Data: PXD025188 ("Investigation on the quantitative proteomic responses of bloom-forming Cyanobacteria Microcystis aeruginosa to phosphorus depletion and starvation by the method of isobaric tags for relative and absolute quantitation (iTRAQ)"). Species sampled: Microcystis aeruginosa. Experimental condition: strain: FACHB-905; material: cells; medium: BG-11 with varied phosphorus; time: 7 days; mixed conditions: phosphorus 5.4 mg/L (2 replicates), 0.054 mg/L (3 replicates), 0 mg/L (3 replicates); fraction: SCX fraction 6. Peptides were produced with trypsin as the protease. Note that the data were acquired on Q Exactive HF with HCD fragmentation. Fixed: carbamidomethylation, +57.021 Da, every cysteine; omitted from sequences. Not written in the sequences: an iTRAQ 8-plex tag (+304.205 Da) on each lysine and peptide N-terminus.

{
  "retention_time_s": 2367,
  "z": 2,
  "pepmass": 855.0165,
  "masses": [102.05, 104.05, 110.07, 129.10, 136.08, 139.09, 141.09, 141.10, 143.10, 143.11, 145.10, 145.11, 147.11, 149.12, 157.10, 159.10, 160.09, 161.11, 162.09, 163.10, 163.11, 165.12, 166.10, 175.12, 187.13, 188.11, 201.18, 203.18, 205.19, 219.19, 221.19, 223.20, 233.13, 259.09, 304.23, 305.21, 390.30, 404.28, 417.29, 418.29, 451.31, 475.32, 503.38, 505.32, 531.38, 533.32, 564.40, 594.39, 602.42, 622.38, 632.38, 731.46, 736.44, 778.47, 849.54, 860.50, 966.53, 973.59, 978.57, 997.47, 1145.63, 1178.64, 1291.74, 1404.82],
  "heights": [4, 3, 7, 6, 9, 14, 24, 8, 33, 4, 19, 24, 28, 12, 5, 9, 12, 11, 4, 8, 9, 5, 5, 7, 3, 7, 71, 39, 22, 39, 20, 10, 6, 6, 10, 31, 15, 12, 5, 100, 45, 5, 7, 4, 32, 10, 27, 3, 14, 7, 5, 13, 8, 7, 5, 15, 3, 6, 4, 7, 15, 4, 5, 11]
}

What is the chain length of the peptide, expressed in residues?
Peptide length = 10 residues.

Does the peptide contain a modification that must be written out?
Negative.

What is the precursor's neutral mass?
It comes to 1708.018 Da, via (m/z − 1.00728) × 2.

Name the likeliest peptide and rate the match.
LIAEELGDIK
Conf.: secure

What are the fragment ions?
451.31: y1 | 564.40: y2 | 736.44: y4 | 849.54: y5 | 978.57: y6 | 1178.64: y8 | 1291.74: y9 | 418.29: b1 | 531.38: b2 | 602.42: b3 | 731.46: b4 | 860.50: b5 | 973.59: b6 | 1145.63: b8 | 390.30: a1 | 503.38: a2 | 102.05: imm. E | 305.21: cleaved tag

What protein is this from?
Uncharacterized protein (MAE_04710, B0JNC9), residues 87 to 96.

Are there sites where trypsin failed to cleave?
Zero missed sites.

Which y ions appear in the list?
y1, y2, y4, y5, y6, y8 and y9.